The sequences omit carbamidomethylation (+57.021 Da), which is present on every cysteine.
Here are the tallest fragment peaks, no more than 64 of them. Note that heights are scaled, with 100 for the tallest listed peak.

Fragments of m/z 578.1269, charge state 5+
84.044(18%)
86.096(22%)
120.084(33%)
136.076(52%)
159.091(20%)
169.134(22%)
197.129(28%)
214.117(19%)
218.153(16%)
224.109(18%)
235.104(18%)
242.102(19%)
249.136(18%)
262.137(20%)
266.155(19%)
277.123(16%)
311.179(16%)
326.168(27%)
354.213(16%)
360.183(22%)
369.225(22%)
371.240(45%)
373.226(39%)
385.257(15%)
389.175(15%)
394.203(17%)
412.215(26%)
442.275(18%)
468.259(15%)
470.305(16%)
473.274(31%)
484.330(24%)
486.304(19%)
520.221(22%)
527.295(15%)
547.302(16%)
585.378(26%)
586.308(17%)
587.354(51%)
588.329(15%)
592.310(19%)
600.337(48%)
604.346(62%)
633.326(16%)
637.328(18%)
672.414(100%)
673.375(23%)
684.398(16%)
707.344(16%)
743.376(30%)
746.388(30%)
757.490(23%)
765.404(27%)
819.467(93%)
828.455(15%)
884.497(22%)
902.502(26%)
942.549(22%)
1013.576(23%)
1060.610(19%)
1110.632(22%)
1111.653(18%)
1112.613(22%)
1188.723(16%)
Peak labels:
486.304,y4
587.354,y5
942.549,y9
1013.576,y10
1110.632,y11
604.346,y12++
600.337,b6
547.302,y11-NH3++
86.096,Imm-L/I
136.076,Imm-Y
Proposed sequence: VLSSVNPVPVYIPNLSPPANAGITLPTR - high
Modified residues: none
Theoretical neutral mass: 2885.6015 Da
Mass error: -1.2 ppm
Cleavages seen: 7 of 27
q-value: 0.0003
Protein match: Zinc finger protein 532 (ZNF532, Q9HCE3)
Protein's organism: Homo sapiens
Order not shown by the fragments: V1-N6, P7-S16, N20-I23, L25-R28

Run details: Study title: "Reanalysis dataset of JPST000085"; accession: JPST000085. Organism(s): Homo sapiens. Protein cleavage by trypsin. MS/MS acquired on TripleTOF 5600.